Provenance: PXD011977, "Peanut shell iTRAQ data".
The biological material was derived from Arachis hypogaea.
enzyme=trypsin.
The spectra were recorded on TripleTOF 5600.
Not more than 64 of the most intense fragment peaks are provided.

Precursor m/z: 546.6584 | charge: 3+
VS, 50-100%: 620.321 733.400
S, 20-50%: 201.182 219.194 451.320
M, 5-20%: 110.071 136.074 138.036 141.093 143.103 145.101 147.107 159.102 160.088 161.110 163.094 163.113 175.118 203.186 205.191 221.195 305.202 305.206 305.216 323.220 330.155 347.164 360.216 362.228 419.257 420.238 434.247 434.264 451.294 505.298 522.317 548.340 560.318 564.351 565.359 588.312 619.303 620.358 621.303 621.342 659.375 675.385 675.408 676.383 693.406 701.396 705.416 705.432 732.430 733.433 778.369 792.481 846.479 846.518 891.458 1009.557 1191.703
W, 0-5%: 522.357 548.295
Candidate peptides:
#1 (itraq8)-EADLLVQNK(itraq8) (very strong)
Modified residues: an iTRAQ 8-plex tag on the N-terminus and an iTRAQ 8-plex tag on K9
Molecular formula: C58[13C]14H124N18[15N]2O22
Share of listed intensity explained: 35%
Observed mass: 1636.953 Da
Residues the ladder does not order: none
Assigned peaks: 451.32 (y1), 565.36 (y2), 693.41 (y3), 792.48 (y4), 434.25 (b1), 505.30 (b2), 620.32 (b3), 733.40 (b4), 846.48 (b5), 548.34 (y2-NH3), 675.41 (y3-H2O), 676.38 (y3-NH3)